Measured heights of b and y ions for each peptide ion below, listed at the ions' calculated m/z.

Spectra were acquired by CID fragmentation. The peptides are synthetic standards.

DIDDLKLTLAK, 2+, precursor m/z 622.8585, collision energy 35
218.15 , 125 = y2
229.12 , 147 = b2
331.23 , 123 = y3
337.23 , 16 = y6^2+
344.15 , 186 = b3
350.68 , 4 = b6^2+
393.78 , 104 = y7^2+
407.22 , 47 = b7^2+
432.28 , 187 = y4
451.29 , 128 = y8^2+
459.17 , 279 = b4
508.80 , 888 = y9^2+
514.29 , 61 = b9^2+
545.37 , 362 = y5
565.34 , 1000 = y10^2+
572.26 , 219 = b5
673.46 , 386 = y6
700.35 , 73 = b6
786.54 , 510 = y7
813.44 , 111 = b7
901.57 , 316 = y8
914.48 , 91 = b8
1016.60 , 536 = y9
1027.57 , 120 = b9
1098.60 , 358 = b10
1129.68 , 5 = y10

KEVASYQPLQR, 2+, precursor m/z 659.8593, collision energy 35
258.14 , 123 = b2
303.18 , 36 = y2
321.19 , 15 = y5^2+
357.21 , 131 = b3
402.72 , 6 = y6^2+
416.26 , 32 = y3
428.25 , 154 = b4
446.24 , 8 = y7^2+
452.23 , 9 = b8^2+
481.76 , 16 = y8^2+
513.31 , 1000 = y4
515.28 , 105 = b5
531.29 , 19 = y9^2+
595.81 , 18 = y10^2+
641.37 , 502 = y5
678.35 , 141 = b6
804.44 , 500 = y6
806.40 , 354 = b7
891.47 , 863 = y7
903.46 , 10 = b8
962.51 , 832 = y8
1016.54 , 41 = b9
1061.57 , 760 = y9
1144.60 , 79 = b10
1190.62 , 502 = y10

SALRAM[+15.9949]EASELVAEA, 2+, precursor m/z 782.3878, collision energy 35
272.16 , 13 = b3
290.13 , 59 = y3
388.19 , 2 = b7^2+
389.20 , 26 = y4
423.71 , 10 = b8^2+
428.26 , 23 = b4
467.23 , 5 = b9^2+
499.30 , 13 = b5
502.29 , 26 = y5
531.75 , 71 = b10^2+
588.29 , 387 = b11^2+
631.33 , 50 = y6
637.82 , 625 = b12^2+
646.33 , 36 = b6
673.34 , 642 = b13^2+
718.36 , 73 = y7
737.86 , 1000 = b14^2+
775.38 , 8 = b7
846.41 , 90 = b8
918.44 , 28 = y9
933.45 , 60 = b9
1062.49 , 91 = b10
1065.48 , 11 = y10
1136.51 , 12 = y11
1175.57 , 154 = b11
1274.64 , 318 = b12
1292.62 , 3 = y12
1345.68 , 104 = b13

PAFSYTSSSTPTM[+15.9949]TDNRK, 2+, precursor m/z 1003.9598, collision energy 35
303.21 , 8 = y2
316.17 , 41 = b3
403.20 , 49 = b4
417.26 , 346 = y3
532.28 , 64 = y4
540.26 , 6 = y9^2+
566.26 , 71 = b5
583.78 , 12 = y10^2+
627.29 , 11 = y11^2+
633.33 , 102 = y5
667.31 , 79 = b6
670.81 , 16 = y12^2+
721.33 , 21 = y13^2+
754.34 , 58 = b7
780.37 , 62 = y6
802.86 , 69 = y14^2+
841.37 , 68 = b8
846.38 , 175 = y15^2+
881.41 , 57 = y7
919.91 , 212 = y16^2+
928.40 , 64 = b9
955.43 , 108 = y17^2+
978.47 , 1000 = y8
1029.45 , 79 = b10
1079.52 , 250 = y9
1126.51 , 24 = b11
1166.55 , 289 = y10
1227.55 , 27 = b12
1253.58 , 295 = y11
1340.61 , 323 = y12
1374.59 , 19 = b13
1441.66 , 305 = y13
1475.64 , 21 = b14
1590.66 , 178 = b15
1604.72 , 82 = y14
1691.75 , 51 = y15
1704.71 , 13 = b16
1838.82 , 10 = y16
1860.81 , 3 = b17
1909.86 , 1 = y17

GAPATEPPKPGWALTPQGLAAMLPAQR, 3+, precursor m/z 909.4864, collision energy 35
297.16 , 19 = b4
303.18 , 13 = y2
358.20 , 6 = y6^2+
374.21 , 11 = y3
398.20 , 11 = b5
425.23 , 6 = b9^2+
429.24 , 3 = y8^2+
471.27 , 1000 = y4
502.26 , 2 = b11^2+
514.29 , 1 = y10^2+
527.25 , 110 = b6
578.32 , 7 = y11^2+
584.35 , 350 = y5
595.30 , 16 = b12^2+
624.30 , 14 = b7
626.85 , 613 = y12^2+
630.82 , 27 = b13^2+
677.37 , 102 = y13^2+
687.36 , 83 = b14^2+
715.39 , 306 = y6
721.35 , 45 = b8
737.89 , 430 = b15^2+
769.43 , 12 = y15^2+
786.41 , 370 = b16^2+
786.43 , 370 = y7
849.45 , 38 = b9
850.44 , 89 = b17^2+
857.47 , 365 = y8
862.47 , 11 = y16^2+
878.95 , 93 = b18^2+
935.50 , 224 = b19^2+
939.51 , 24 = y18^2+
946.50 , 10 = b10
971.02 , 234 = b20^2+
1027.57 , 109 = y10
1155.63 , 58 = y11
1165.13 , 20 = y22^2+
1177.12 , 17 = b24^2+
1189.60 , 25 = b12
1212.64 , 41 = b25^2+
1215.65 , 60 = y23^2+
1251.17 , 21 = y24^2+
1252.68 , 479 = y12
1260.64 , 26 = b13
1299.70 , 11 = y25^2+
1335.22 , 4 = y26^2+
1353.73 , 51 = y13
1373.72 , 48 = b14
1466.81 , 5 = y14
1474.77 , 224 = b15
1537.85 , 1 = y15
1699.88 , 3 = b17
1756.90 , 4 = b18